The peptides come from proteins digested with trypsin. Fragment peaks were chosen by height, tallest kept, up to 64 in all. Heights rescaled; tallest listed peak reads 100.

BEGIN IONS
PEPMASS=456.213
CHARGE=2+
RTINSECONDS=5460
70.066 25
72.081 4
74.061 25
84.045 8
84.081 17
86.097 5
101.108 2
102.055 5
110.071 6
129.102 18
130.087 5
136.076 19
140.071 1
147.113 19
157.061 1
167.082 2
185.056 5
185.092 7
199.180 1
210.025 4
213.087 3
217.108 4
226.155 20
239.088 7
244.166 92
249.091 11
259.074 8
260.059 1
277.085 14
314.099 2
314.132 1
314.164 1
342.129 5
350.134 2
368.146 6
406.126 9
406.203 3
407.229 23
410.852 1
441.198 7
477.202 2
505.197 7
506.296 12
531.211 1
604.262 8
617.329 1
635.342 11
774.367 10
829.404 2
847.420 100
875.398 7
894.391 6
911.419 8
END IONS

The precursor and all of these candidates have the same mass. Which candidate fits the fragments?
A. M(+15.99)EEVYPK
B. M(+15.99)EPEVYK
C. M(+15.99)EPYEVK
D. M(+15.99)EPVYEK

A

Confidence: very strong, 99%
Fragment assignments:
* 147.113 = y1
* 244.166 = y2
* 407.229 = y3
* 506.296 = y4
* 635.342 = y5
* 277.085 = b2
* 406.126 = b3
* 505.197 = b4
* 129.102 = y1-H2O
* 130.087 = y1-NH3
* 226.155 = y2-H2O
* 617.329 = y5-H2O
* 213.087 = b2-CH4SO
* 259.074 = b2-H2O
* 342.129 = b3-CH4SO
* 441.198 = b4-CH4SO
* 604.262 = b5-CH4SO
* 249.091 = a2
* 477.202 = a4
* 911.419 = parent
* 70.066 = imm. P
* 72.081 = imm. V
* 84.045 = imm. E-H2O
* 84.081 = imm. K-NH3
* 101.108 = imm. K
* 102.055 = imm. E
* 136.076 = imm. Y